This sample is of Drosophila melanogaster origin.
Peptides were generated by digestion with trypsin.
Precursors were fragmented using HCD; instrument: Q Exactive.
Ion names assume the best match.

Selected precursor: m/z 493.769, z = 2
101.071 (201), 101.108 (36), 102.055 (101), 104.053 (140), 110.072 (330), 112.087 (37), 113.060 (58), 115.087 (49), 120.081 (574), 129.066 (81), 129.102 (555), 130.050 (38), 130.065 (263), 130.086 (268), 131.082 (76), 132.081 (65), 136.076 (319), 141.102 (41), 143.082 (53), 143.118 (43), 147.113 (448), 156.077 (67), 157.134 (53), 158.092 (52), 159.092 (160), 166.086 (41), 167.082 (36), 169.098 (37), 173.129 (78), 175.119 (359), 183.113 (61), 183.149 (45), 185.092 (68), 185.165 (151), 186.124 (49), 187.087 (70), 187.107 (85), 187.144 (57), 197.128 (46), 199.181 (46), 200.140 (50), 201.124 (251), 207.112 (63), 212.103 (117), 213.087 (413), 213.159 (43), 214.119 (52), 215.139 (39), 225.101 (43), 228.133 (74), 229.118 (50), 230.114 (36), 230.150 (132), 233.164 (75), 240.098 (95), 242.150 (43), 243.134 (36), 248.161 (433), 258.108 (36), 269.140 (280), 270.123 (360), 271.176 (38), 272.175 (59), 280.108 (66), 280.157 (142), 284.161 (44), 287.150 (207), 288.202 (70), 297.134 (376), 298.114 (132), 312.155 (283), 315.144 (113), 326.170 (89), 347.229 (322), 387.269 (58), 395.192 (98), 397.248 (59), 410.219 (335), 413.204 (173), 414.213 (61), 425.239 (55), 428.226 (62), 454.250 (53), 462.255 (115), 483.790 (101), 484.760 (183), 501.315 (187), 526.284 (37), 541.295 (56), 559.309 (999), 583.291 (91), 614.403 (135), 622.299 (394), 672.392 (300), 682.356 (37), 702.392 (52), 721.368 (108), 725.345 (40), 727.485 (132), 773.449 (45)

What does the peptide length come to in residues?
Residues: 8.

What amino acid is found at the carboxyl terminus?
Lysine, written K.

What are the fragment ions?
y1 +K	147.113
y2 +T	248.161
y3 +V	347.229
y4 +D	462.255
y5 +P	559.309
y5++	280.157
y6 +L	672.392
b2 +QW	315.144
b3 +L	428.226
y1-H2O	129.102
y1-NH3	130.086
y2-H2O	230.150
y5-H2O	541.295
b2-H2O	297.134
b3-H2O	410.219
b5-H2O	622.299
b6-H2O	721.368
a1	101.071
a2	287.150
precursor-H2O++	484.760
PDV internal	312.155
LPD internal	326.170
PDVT internal	413.204
LPDV internal	425.239
K immonium	101.108
W immonium	159.092

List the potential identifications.
QWLPDVTK 0.99